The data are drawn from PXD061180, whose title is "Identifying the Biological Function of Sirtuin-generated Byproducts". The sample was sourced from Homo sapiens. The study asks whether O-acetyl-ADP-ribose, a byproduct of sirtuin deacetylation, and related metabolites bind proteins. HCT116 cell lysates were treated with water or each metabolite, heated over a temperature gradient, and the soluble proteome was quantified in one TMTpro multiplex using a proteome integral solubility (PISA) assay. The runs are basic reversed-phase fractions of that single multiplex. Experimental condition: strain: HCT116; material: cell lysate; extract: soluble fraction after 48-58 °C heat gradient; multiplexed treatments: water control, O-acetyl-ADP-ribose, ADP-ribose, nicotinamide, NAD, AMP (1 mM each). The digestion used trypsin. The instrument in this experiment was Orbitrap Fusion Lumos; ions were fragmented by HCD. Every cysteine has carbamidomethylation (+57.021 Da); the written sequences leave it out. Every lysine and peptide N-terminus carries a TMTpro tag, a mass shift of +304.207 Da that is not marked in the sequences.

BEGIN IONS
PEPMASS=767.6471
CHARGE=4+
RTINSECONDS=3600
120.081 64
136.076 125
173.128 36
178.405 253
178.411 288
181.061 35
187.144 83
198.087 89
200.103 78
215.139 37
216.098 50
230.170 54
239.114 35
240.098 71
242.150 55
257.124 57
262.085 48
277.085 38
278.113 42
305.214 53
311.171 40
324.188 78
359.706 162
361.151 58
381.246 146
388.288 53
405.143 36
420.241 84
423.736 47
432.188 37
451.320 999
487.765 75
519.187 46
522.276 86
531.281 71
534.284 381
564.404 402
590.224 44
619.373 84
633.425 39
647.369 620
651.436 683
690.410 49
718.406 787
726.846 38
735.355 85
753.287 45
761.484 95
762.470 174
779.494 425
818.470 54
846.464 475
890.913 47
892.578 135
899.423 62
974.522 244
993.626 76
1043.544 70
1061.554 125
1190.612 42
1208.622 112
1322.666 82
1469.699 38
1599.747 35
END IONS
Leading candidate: DNLAQQSFNM(+15.99)EQANYTIQSLK
P(correct): 0.99
Also possible: none
PTMs: oxidation on M10; Elemental formula: C120[13C]14H213N31[15N]4O44S; Theoretical neutral mass: 3066.5577 Da; Matched intensity: 80%; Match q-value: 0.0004; Protein's organism: Homo sapiens; Precursor neutral mass: 3066.559 Da
Peak assignments: y1 451.320, b4 718.406, y3 651.436, b3 647.369, b5 846.464, y4 779.494, y2 564.404, b2 534.284, b6 974.522, y4-17 762.470, y4-18^2 381.246, y5 892.578, immonium Y 136.076, b7 1061.554, b8 1208.622, y4-18 761.484, internal-QS-18 198.087, b1 420.241, a3 619.373, internal-TI-28 187.144, b9 1322.666, internal-AQ 200.103, y6 993.626, b7-18 1043.544, immonium F 120.081, internal-QQ 257.124, internal-IQ 242.150, a5 818.470, whole tag 305.214, internal-QS 216.098, a4 690.410, internal-NM(+15.99) 262.085, internal-NM(+15.99)EQ 519.187, b8-18 1190.612, internal-NY 278.113, y3-18 633.425, b10 1469.699, internal-M(+15.99)E 277.085, internal-TI 215.139, internal-M(+15.99)EQ 405.143